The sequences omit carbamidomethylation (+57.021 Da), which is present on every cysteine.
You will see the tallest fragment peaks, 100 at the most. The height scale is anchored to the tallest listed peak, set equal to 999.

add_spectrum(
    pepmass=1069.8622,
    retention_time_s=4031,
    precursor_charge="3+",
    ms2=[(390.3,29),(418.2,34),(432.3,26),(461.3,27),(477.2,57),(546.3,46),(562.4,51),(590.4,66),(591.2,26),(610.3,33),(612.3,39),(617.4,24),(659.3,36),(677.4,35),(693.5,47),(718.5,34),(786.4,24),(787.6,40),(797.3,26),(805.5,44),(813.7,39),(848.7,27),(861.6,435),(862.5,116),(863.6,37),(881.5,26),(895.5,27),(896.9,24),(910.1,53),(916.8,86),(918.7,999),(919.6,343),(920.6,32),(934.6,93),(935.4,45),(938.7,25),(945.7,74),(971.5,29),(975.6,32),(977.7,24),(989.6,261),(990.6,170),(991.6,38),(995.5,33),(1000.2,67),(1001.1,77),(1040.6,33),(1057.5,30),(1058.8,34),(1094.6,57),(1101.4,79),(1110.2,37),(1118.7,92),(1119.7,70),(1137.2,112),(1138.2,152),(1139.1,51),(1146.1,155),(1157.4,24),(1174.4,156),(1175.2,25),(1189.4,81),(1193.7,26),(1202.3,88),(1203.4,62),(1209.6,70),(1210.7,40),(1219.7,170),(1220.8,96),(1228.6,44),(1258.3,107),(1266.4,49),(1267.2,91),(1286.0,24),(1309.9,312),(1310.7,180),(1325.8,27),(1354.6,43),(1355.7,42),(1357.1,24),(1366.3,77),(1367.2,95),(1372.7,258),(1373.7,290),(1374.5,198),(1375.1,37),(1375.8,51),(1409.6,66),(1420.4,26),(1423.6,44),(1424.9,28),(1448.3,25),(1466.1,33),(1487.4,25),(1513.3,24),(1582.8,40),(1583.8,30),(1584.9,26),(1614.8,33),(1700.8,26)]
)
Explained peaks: y5+ = 546.3 | b5+ = 590.4 | b6+ = 677.4 | y6+ = 693.5 | b7+ = 805.5 | y16++ = 813.7 | y8+ = 861.6 | y8+ 13C = 862.5 | b15++ = 916.8 | y9+ or y18++ = 918.7 | b8+ = 934.6 | b16++ = 945.7 | y10+ = 989.6 | y10+ 13C = 990.6 | y19++ = 1000.2 | b9+ = 1094.6 | b19++ = 1110.2 | y11+ = 1118.7 | y11+ 13C = 1119.7 | b21++ = 1174.4 | y22++ = 1202.3 | b10+ = 1209.6 | b10+ 13C = 1210.7 | y12+ = 1219.7 | y12+ 13C = 1220.8 | b23++ = 1258.3 | y24++ = 1309.9 | b11-H2O+ = 1354.6 | y25++ = 1366.3 | b11+ = 1372.7 | y14+ = 1375.8 | y27++ = 1487.4 | b13+ = 1582.8 | b13+ 13C = 1583.8
Leading candidate: AYELLSQECDYPLHLGVTEAGPAFQGTIK
ID confidence: very high, 99%
Mods: only the fixed ones
Chemical formula: C144H219N35O46S
Monoisotopic mass: 3206.5594 Da
Matched intensity: 54%
Bond coverage: 18 of 28
Residues the ladder does not order: A1-Y2, E3-L4, P12-L13, H14-L15, A20-G21, P22-A23, Q25-K29

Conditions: The biological material was derived from Cutibacterium granulosum DSM 20700. Enzyme: trypsin. The instrument was Orbitrap Fusion Lumos, and the fragmentation method was CID. Fragment masses are of low resolution, good to about 0.5 m/z.